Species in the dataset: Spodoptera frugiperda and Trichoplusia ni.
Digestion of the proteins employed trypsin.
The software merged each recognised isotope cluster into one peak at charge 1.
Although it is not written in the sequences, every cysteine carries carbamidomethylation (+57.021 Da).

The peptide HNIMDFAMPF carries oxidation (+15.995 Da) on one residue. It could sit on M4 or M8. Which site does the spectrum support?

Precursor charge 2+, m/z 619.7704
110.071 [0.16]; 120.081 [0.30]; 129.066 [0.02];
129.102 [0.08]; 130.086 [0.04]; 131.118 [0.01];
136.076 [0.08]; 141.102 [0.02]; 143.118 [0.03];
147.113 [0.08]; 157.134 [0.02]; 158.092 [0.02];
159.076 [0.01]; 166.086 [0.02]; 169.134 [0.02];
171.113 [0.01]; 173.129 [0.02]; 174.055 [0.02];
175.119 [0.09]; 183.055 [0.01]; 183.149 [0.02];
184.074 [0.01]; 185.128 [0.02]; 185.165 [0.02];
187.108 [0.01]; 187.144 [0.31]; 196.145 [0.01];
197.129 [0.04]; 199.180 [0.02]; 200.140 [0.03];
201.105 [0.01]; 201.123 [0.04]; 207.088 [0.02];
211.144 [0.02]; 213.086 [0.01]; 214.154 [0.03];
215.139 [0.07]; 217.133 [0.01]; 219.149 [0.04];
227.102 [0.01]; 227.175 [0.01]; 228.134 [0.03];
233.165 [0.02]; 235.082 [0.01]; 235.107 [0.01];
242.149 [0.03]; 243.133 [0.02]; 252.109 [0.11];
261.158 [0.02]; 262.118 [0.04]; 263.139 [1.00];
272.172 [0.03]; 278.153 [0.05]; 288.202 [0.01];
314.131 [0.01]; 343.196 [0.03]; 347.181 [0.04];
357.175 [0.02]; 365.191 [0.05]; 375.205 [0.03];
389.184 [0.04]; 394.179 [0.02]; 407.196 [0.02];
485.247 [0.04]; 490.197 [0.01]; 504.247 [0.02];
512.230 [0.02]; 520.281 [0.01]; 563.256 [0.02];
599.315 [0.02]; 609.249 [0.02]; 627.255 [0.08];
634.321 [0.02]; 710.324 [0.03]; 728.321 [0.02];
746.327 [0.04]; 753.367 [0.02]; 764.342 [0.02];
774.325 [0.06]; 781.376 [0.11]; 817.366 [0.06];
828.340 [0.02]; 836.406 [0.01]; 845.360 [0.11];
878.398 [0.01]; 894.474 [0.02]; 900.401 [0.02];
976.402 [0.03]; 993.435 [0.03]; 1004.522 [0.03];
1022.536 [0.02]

Site = M4; peptide = HNIM[Oxidation]DFAMPF. Modification at M4 explains b5 at 627.255, b6 at 774.325 and b7 at 845.360; modification at M8 does not.

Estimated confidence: confident
Annotated peaks: y2 (263.14); Imm-F (120.08); Imm-H (110.07); b7 (845.36); b2 (252.11); b5 (627.26); b6 (774.33); a7 (817.37); b3 (365.19); b3-H2O (347.18); a6 (746.33); int. NI (228.13); b6-CH4SO (710.32); int. NI-CO (200.14); b8 (976.40); b7-NH3 (828.34); b4 (512.23); y3 (394.18); b5-H2O (609.25); y1 (166.09); b5-CH4SO (563.26); b5²⁺ (314.13); int. NIM[Oxidation]D (490.20); b2-NH3 (235.08)